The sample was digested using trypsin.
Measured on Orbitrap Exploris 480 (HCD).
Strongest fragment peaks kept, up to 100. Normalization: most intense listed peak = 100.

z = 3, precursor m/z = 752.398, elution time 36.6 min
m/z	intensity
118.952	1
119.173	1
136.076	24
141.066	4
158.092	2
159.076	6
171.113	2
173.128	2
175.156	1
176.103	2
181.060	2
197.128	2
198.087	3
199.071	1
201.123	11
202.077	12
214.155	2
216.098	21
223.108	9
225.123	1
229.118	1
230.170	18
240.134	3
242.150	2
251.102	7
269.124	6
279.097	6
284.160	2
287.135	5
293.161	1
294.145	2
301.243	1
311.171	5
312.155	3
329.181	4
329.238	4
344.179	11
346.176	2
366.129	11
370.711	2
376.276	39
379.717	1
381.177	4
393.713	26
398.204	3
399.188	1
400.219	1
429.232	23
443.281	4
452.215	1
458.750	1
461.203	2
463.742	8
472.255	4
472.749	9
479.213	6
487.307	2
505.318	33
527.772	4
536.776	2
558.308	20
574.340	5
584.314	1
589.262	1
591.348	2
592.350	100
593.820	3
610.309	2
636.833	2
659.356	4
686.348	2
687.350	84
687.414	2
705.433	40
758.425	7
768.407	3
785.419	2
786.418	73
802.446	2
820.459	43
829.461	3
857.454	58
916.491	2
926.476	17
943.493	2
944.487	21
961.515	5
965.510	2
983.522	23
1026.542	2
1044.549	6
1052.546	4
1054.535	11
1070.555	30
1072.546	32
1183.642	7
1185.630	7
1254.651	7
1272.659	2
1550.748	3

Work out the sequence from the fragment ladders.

The precursor has m/z 752.398 and charge 3+, which gives a neutral mass of 2254.172 Da.

y series | from C-terminus | start H2O + H+ (19.018):
y1 376.276: +357.258 = K(+229.16)
y2 505.318: +129.042 = E
y3 592.350: +87.032 = S
y4 705.433: +113.083 = L/I
y5 820.459: +115.026 = D
y6 983.522: +163.063 = Y
y7 1070.555: +87.033 = S
y8 1183.642: +113.087 = L/I
From the last y ion up to MH+: 1071.54 = a gap of unknown composition

b-ion ladder, read starting at the N-terminus, from a single proton (1.007):
b1 329.238: +328.231 = V with the terminal +229.16
b2 443.281: +114.043 = N
b3 558.308: +115.027 = D
b4 687.350: +129.042 = E
b5 786.418: +99.068 = V
b6 857.454: +71.036 = A
b7 944.487: +87.033 = S
b8 1072.546: +128.059 = Q
b9 1185.630: +113.084 = L/I
b10 1272.659: +87.029 = S
b12 1550.748: +278.089 = maybe D + Y, or F + M, or M + M(+15.99); order not shown

Result: (+229.16)-VNDEVASQLSYDISEK(+229.16), 2254.173 Da (calculated). The ladders do not distinguish L from I.

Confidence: near certain
Labelled peaks: 376.276 -> y1+, 505.318 -> y2+, 592.350 -> y3+, 705.433 -> y4+, 820.459 -> y5+, 983.522 -> y6+, 1070.555 -> y7+, 1183.642 -> y8+, 329.238 -> b1+, 443.281 -> b2+, 558.308 -> b3+, 687.350 -> b4+, 786.418 -> b5+, 857.454 -> b6+, 944.487 -> b7+, 1072.546 -> b8+, 1185.630 -> b9+, 1272.659 -> b10+, 1550.748 -> b12+, 487.307 -> y2-H2O+, 574.340 -> y3-H2O+, 802.446 -> y5-H2O+, 965.510 -> y6-H2O+, 1052.546 -> y7-H2O+, 768.407 -> b5-H2O+, 926.476 -> b7-H2O+, 1054.535 -> b8-H2O+, 1254.651 -> b10-H2O+, 301.243 -> a1+, 659.356 -> a4+, 758.425 -> a5+, 829.461 -> a6+, 916.491 -> a7+, 1044.549 -> a8+, 141.066 -> AS-H2O internal, 159.076 -> AS internal, 171.113 -> VA internal, 173.128 -> LS-CO internal, 198.087 -> SQ-H2O internal, 201.123 -> LS internal, 214.155 -> QL-CO internal, 216.098 -> SQ internal, 223.108 -> SY-CO internal, 229.118 -> EV internal, 242.150 -> QL internal, 251.102 -> SY internal, 269.124 -> ASQ-H2O internal, 279.097 -> YD internal, 287.135 -> ASQ internal, 311.171 -> SQL-H2O internal, 329.181 -> SQL internal, 366.129 -> SYD internal, 400.219 -> ASQL internal, 479.213 -> LSYD internal, 136.076 -> immonium Y, 230.170 -> whole tag